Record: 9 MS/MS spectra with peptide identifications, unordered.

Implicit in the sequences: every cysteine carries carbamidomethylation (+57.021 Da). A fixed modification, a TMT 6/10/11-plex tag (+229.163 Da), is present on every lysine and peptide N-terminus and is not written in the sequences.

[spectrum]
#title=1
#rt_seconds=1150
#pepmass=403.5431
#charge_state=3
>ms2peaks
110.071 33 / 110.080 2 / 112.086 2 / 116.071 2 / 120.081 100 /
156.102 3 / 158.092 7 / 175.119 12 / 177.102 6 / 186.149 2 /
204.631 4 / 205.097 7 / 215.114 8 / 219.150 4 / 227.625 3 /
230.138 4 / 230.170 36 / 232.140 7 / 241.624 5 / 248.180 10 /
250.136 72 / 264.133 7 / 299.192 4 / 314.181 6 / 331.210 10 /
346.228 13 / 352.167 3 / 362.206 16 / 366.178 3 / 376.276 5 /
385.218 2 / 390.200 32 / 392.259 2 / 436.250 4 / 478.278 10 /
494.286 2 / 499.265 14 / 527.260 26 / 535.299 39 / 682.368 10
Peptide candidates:
1. CHFGFVGR 0.99
Modified residues: only the fixed ones; Bond coverage: 7 of 7; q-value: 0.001; Source protein: Multiple epidermal growth factor-like domains protein 8 (MEGF8, Q7Z7M0); Observed mass: 1207.607 Da; Order not fixed by the main ion series: none
Fragment ions:
120.081 → immonium F
535.299 → y(5)
230.170 → whole tag
110.071 → immonium H
390.200 → b(1)
527.260 → b(2)
362.206 → a(1)
499.265 → a(2)
175.119 → y(1)
478.278 → y(4)
682.368 → y(6)
331.210 → y(3)
215.114 → y(2)-NH3
205.097 → internal FG
158.092 → y(1)-NH3
232.140 → y(2)
264.133 → b(2)^2+
314.181 → y(3)-NH3
177.102 → internal FG-CO
366.178 → b(4)^2+
352.167 → internal FGF
112.086 → immonium R-NH3

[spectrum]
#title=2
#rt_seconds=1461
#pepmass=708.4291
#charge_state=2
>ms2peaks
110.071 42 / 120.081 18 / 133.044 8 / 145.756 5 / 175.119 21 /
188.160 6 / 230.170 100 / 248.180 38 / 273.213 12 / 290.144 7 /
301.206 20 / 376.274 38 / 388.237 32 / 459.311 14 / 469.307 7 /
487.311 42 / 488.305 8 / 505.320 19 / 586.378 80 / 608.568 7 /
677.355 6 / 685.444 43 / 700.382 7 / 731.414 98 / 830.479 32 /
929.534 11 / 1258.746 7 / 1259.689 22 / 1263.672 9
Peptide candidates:
1. ASVVVPEEK 0.99
Modified residues: only the fixed ones; Bond coverage: 7 of 8; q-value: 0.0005; Source protein: Exostosin-2 (EXT2, Q93063); Observed mass: 1414.844 Da; Order not fixed by the main ion series: P6-E7
Fragment ions:
230.170 → whole tag
731.414 → y(4)
586.378 → b(4)
685.444 → b(5)
487.311 → b(3)
376.274 → y(1)
830.479 → y(5)
388.237 → b(2)
301.206 → b(1)
505.320 → y(2)
459.311 → a(3)
273.213 → a(1)
929.534 → y(6)

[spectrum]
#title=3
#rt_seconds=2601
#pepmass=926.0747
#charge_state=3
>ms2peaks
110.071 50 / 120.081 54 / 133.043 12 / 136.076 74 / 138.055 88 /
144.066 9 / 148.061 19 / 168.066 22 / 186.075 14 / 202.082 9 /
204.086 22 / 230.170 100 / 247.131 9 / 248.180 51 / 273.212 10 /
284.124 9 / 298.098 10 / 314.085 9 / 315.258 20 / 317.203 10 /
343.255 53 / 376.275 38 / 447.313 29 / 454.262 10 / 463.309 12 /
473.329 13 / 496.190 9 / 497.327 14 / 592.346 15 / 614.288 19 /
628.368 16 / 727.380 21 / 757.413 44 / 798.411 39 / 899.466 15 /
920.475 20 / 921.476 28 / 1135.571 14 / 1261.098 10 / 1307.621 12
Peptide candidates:
1. LPGMEYVDGDFQCHTFDSSNVE 0.90
Modified residues: only the fixed ones; Bond coverage: 7 of 21; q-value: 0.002; Source protein: Insulin-like growth factor-binding protein 5 (IGFBP5, P24593); Observed mass: 2775.202 Da; Order not fixed by the main ion series: P2-G3, V7-N20
Fragment ions:
230.170 → whole tag
136.076 → immonium Y
120.081 → immonium F
343.255 → b(1)
110.071 → immonium H
757.413 → b(5)
920.475 → b(6)
315.258 → a(1)
148.061 → y(1)
628.368 → b(4)
497.327 → b(3)
133.043 → immonium C(cam)
247.131 → y(2)

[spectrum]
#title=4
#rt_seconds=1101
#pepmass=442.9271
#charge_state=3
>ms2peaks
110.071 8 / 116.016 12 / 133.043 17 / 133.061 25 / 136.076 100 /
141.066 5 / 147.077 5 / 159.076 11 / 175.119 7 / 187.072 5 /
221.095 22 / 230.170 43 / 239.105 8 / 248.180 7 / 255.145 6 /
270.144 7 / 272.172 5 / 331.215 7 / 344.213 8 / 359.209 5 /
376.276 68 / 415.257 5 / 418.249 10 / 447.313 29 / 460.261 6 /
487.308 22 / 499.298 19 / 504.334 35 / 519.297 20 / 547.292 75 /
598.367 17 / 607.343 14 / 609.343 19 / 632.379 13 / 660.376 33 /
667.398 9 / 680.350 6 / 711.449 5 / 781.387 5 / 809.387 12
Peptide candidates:
1. TSELYQK 0.99
Modified residues: only the fixed ones; Bond coverage: 6 of 6; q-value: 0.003; Source protein: Putative phospholipase B-like 2 (PLBD2, Q8NHP8); Observed mass: 1325.759 Da; Order not fixed by the main ion series: none
Fragment ions:
136.076 → immonium Y
547.292 → b(3)
376.276 → y(1)
230.170 → whole tag
504.334 → y(2)
660.376 → b(4)
487.308 → y(2)-NH3
519.297 → a(3)
632.379 → a(4)
418.249 → b(2)
667.398 → y(3)
331.215 → b(1)

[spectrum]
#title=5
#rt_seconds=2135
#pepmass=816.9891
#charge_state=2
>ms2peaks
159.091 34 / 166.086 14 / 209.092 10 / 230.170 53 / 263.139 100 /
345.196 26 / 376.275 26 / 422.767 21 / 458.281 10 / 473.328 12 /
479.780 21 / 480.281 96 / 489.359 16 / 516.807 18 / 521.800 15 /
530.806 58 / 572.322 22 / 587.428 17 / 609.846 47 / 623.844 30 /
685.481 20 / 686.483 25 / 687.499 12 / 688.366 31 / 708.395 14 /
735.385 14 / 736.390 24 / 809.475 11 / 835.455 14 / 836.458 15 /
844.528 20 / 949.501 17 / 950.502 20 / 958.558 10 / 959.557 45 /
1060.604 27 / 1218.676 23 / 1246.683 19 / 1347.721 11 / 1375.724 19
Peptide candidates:
1. DINYVNPVIK 0.90
Modified residues: only the fixed ones; Bond coverage: 7 of 9; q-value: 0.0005; Source protein: Complement C5 (C5, P01031); Observed mass: 1631.964 Da; Order not fixed by the main ion series: V5-N6, P7-V8
Fragment ions:
230.170 → whole tag
376.275 → y(1)
345.196 → b(1)
572.322 → b(3)
685.481 → y(4)
489.359 → y(2)
735.385 → b(4)
458.281 → b(2)

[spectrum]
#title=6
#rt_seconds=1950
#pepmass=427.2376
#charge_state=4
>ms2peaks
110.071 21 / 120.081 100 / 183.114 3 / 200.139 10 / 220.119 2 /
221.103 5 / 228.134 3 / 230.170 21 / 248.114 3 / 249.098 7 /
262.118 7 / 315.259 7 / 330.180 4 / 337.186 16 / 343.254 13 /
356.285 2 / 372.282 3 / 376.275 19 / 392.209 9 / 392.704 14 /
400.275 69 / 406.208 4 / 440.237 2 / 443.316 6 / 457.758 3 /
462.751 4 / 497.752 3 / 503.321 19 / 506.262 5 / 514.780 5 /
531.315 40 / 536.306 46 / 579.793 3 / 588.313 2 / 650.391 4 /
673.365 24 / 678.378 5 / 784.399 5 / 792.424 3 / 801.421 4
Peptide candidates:
1. LGMFNIQHCK 0.99
Modified residues: only the fixed ones; Bond coverage: 9 of 9; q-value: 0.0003; Source protein: Alpha-1-antitrypsin (SERPINA1, P01009); Observed mass: 1704.921 Da; Order not fixed by the main ion series: none
Fragment ions:
120.081 → immonium F
400.275 → b(2)
536.306 → y(2)
531.315 → b(3)
673.365 → y(3)
230.170 → whole tag
110.071 → immonium H
503.321 → a(3)
376.275 → y(1)
337.186 → y(3)^2+
392.704 → y(4)-NH3^2+
343.254 → b(1)
200.139 → internal NI-CO
315.259 → a(1)
262.118 → internal FN
678.378 → b(4)
506.262 → y(6)-NH3^2+
514.780 → y(6)^2+
784.399 → y(4)-NH3
801.421 → y(4)
650.391 → a(4)
792.424 → b(5)
228.134 → internal NI
372.282 → a(2)
457.758 → y(5)^2+
588.313 → y(7)^2+

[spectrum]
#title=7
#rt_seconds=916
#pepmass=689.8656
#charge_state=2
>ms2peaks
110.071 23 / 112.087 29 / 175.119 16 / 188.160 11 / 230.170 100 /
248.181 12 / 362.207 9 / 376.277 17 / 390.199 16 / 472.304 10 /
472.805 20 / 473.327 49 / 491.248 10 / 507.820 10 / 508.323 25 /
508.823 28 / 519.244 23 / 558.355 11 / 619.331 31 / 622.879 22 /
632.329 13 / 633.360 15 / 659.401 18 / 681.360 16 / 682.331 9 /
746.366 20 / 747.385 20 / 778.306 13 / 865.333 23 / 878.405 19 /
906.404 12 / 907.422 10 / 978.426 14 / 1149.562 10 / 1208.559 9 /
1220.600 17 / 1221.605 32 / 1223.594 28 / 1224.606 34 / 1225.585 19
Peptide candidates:
1. CELNCPK 0.99
Modified residues: only the fixed ones; Bond coverage: 6 of 6; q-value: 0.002; Source protein: von Willebrand factor (VWF, P04275); Observed mass: 1377.717 Da; Order not fixed by the main ion series: none
Fragment ions:
230.170 → whole tag
473.327 → y(2)
519.244 → b(2)
746.366 → b(4)
878.405 → a(5)
376.277 → y(1)
390.199 → b(1)
633.360 → y(3)
632.329 → b(3)
906.404 → b(5)
491.248 → a(2)
362.207 → a(1)

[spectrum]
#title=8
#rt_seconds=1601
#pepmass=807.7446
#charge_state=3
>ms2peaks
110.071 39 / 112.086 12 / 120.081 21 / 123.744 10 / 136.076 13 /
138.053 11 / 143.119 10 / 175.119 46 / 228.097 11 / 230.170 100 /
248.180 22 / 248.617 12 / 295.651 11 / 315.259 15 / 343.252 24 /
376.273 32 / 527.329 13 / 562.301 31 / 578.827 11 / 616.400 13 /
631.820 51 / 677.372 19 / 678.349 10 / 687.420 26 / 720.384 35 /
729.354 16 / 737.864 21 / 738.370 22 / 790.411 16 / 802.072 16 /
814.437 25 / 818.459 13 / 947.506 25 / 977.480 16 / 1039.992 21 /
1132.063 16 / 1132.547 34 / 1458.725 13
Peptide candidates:
1. IVSSAMEPDREYHFGQAVR 0.99
Modified residues: only the fixed ones; Bond coverage: 9 of 18; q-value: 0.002; Source protein: Complement factor H (CFH, P08603); Observed mass: 2420.212 Da; Order not fixed by the main ion series: V2-A5, P8-D9, R10-E11, F14-V18
Fragment ions:
230.170 → whole tag
631.820 → y(10)^2+
175.119 → y(1)
110.071 → immonium H
687.420 → b(5)
947.506 → b(7)
814.437 → y(7)
343.252 → b(1)
738.370 → y(12)^2+ isotope
737.864 → y(12)^2+
1039.992 → y(18)^2+
120.081 → immonium F
677.372 → y(6)
977.480 → y(8)
729.354 → y(12)-NH3^2+
802.072 → prec-NH3^3+
315.259 → a(1)
818.459 → b(6)
136.076 → immonium Y
112.086 → immonium R-NH3

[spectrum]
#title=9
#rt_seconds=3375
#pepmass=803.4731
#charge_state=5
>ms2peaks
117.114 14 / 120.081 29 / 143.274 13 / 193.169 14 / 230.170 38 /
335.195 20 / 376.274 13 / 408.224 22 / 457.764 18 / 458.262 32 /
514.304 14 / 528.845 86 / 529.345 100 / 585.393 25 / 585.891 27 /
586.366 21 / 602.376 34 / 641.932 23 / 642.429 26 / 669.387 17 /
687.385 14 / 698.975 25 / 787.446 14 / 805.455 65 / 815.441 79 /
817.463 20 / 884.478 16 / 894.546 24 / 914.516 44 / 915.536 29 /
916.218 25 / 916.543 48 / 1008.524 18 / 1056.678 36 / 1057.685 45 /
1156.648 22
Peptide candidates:
1. VAEGTQVLELPFKGDDITM(ox)VLILPKPEK 0.90
Modified residues: oxidation on M19; Bond coverage: 10 of 27; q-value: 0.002; Source protein: Antithrombin-III (SERPINC1, P01008); Observed mass: 4012.329 Da; Order not fixed by the main ion series: V1-T5, L8-E9, P11-L21, P24-K25, P26-E27
Fragment ions:
529.345 → y(5)^2+ isotope
528.845 → y(5)^2+
815.441 → b(6)
1057.685 → y(5) isotope
914.516 → b(7)
230.170 → whole tag
1056.678 → y(5)
602.376 → y(3)
915.536 → y(18)^3+
120.081 → immonium F
585.891 → y(6)^2+ isotope
642.429 → y(7)^2+ isotope
585.393 → y(6)^2+
641.932 → y(7)^2+
1156.648 → b(9)
669.387 → b(5)-H2O
687.385 → b(5)
376.274 → y(1)

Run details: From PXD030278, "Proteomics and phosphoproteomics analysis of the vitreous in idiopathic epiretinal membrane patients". The sample is from Homo sapiens. Experimental condition: material: vitreous humor. Peptides were generated by digestion with trypsin. The peptide ions were fragmented by HCD; the mass spectrometer was Orbitrap Exploris 480.